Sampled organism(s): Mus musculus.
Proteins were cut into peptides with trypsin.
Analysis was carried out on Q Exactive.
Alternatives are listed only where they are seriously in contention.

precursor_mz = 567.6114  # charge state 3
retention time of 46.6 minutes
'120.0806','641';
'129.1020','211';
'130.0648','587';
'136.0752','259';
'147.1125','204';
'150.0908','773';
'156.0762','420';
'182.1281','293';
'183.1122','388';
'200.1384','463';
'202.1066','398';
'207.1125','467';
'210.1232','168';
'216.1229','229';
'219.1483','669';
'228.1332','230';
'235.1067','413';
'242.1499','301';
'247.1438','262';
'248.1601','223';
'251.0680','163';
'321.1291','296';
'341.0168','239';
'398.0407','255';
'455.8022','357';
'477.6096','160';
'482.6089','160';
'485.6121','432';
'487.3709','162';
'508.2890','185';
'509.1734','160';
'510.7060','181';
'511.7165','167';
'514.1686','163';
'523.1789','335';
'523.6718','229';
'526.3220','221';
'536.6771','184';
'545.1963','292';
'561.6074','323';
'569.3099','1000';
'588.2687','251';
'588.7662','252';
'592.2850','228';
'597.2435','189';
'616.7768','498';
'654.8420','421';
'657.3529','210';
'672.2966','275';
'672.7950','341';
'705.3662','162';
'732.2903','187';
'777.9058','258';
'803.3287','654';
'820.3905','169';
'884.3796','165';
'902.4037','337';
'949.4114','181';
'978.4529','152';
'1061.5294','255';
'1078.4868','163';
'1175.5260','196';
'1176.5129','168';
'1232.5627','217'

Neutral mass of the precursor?
Taking the proton mass 1.00728 off the m/z and then multiplying by 3 gives 1699.812 Da.

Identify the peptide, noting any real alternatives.
QVLQGPEEDLDHLAH
Confidence in the match: confident, 99%
Not ruled out: nothing close

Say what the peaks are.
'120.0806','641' unassigned;
'129.1020','211' unassigned;
'130.0648','587' unassigned;
'136.0752','259' unassigned;
'147.1125','204' unassigned;
'150.0908','773' unassigned;
'156.0762','420' y1;
'182.1281','293' unassigned;
'183.1122','388' unassigned;
'200.1384','463' a2;
'202.1066','398' unassigned;
'207.1125','467' unassigned;
'210.1232','168' b2-H2O;
'216.1229','229' unassigned;
'219.1483','669' unassigned;
'228.1332','230' b2;
'235.1067','413' unassigned;
'242.1499','301' unassigned;
'247.1438','262' unassigned;
'248.1601','223' unassigned;
'251.0680','163' unassigned;
'321.1291','296' unassigned;
'341.0168','239' unassigned;
'398.0407','255' unassigned;
'455.8022','357' unassigned;
'477.6096','160' unassigned;
'482.6089','160' unassigned;
'485.6121','432' unassigned;
'487.3709','162' unassigned;
'508.2890','185' b5-H2O;
'509.1734','160' unassigned;
'510.7060','181' unassigned;
'511.7165','167' unassigned;
'514.1686','163' unassigned;
'523.1789','335' unassigned;
'523.6718','229' unassigned;
'526.3220','221' unassigned;
'536.6771','184' unassigned;
'545.1963','292' unassigned;
'561.6074','323' p-H2O(3+);
'569.3099','1000' unassigned;
'588.2687','251' y10(2+);
'588.7662','252' y10(2+) isotope;
'592.2850','228' y5;
'597.2435','189' unassigned;
'616.7768','498' y11(2+);
'654.8420','421' unassigned;
'657.3529','210' unassigned;
'672.2966','275' y12-NH3(2+);
'672.7950','341' b12-NH3(2+);
'705.3662','162' y6;
'732.2903','187' unassigned;
'777.9058','258' unassigned;
'803.3287','654' unassigned;
'820.3905','169' y7;
'884.3796','165' unassigned;
'902.4037','337' unassigned;
'949.4114','181' unassigned;
'978.4529','152' b9-H2O;
'1061.5294','255' unassigned;
'1078.4868','163' y9;
'1175.5260','196' y10;
'1176.5129','168' unassigned;
'1232.5627','217' y11

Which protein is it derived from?
Proline-rich acidic protein 1 (Prap1, Q80XD8), residues 130 to 144.

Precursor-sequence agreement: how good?
The m/z should be 567.6128 in theory, so the error is -2.5 ppm.